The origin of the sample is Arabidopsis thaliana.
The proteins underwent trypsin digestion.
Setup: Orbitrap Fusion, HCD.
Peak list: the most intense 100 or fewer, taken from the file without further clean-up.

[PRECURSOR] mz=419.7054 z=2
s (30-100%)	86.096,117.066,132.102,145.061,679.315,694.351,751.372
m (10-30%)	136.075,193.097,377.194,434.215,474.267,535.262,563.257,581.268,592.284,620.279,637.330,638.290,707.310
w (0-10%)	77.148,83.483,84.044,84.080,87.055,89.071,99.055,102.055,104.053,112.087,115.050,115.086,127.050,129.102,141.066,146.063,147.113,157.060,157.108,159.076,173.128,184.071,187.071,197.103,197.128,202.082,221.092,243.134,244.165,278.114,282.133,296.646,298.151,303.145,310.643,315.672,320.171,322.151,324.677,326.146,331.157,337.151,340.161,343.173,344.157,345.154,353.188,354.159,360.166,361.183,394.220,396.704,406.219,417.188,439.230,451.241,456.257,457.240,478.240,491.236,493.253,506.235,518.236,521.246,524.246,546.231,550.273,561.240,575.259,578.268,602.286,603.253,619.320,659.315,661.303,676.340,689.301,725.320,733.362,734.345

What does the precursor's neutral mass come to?
Applying (m/z − 1.00728) × 2 yields 837.396 Da.

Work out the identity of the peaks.
E-H2O immonium = 84.044, L/I immonium = 86.096, GG-CO internal = 87.055, E immonium = 102.055, R-NH3 immonium = 112.087, GG internal = 115.050, a2 = 117.066, b2-H2O = 127.050, y1 = 132.102, Y immonium = 136.075, b2 = 145.061, b2 13C = 146.063, GE-CO internal = 159.076, b3-H2O = 184.071, GE internal = 187.071, GY-CO internal = 193.097, b3 = 202.082, GY internal = 221.092, y2-H2O = 243.134, GGY internal = 278.114, YR internal = 320.171, RGE internal = 343.173, b7-H2O^2 = 345.154, b7^2 = 354.159, GYR internal = 377.194, GGYR internal = 434.215, y4-H2O = 456.257, y4-NH3 = 457.240, y4 = 474.267, a5 = 493.253, YRGE internal = 506.235, b5 = 521.246, a6 = 550.273, b6-NH3 = 561.240, b6 = 578.268, y5-H2O = 619.320, y5 = 637.330, y6-H2O = 676.340, a7 = 679.315, b7-H2O = 689.301, y6 = 694.351, b7 = 707.310, y7-H2O = 733.362, y7-NH3 = 734.345, y7 = 751.372

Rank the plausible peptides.
SGGYRGEI - high

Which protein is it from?
DEAD-box ATP-dependent RNA helicase 35 (RH35, Q9LU46), residues 584 to 591 (shared; other genes: 2).

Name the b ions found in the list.
b2, b3, b5, b6 and b7.